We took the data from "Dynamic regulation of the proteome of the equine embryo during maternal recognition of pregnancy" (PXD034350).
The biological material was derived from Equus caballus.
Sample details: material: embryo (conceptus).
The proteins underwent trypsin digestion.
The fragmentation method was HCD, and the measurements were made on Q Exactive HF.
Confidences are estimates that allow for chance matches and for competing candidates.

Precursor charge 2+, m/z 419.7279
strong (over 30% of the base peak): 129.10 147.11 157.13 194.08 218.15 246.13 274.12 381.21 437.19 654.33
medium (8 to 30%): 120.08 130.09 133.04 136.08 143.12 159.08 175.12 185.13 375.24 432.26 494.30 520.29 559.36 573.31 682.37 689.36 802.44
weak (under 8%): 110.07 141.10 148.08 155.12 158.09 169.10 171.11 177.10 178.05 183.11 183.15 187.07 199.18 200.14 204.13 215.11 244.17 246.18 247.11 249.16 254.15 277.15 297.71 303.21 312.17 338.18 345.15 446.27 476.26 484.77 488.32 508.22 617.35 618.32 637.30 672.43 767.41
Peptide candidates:
* ALC(cam)LYAK [99%]
Mods: carbamidomethylation on C3
Formula: C38H63N9O10S
Monoisotopic mass: 837.4419 Da
Mass error: -0.7 ppm
Explained intensity: 50%
Bonds covered: 6 of 6
From protein: Lysosome-associated membrane glycoprotein 2 (LAMP2, A0A3Q2GWY0)
Residues: 39-45
Taxon: Equus caballus
Peak labels: y1 +K (147.11); y2 +A (218.15); y3 +Y (381.21); y4 +L (494.30); y5 +C(cam) (654.33); y6 +L (767.41); b2 +AL (185.13); y1-H2O (129.10); y1-NH3 (130.09); y2-H2O (200.14); y5-NH3 (637.30); a2 (157.13); C(cam)LY internal (437.19); C(cam)LYA internal (508.22); imm. C(cam) (133.04); imm. Y (136.08)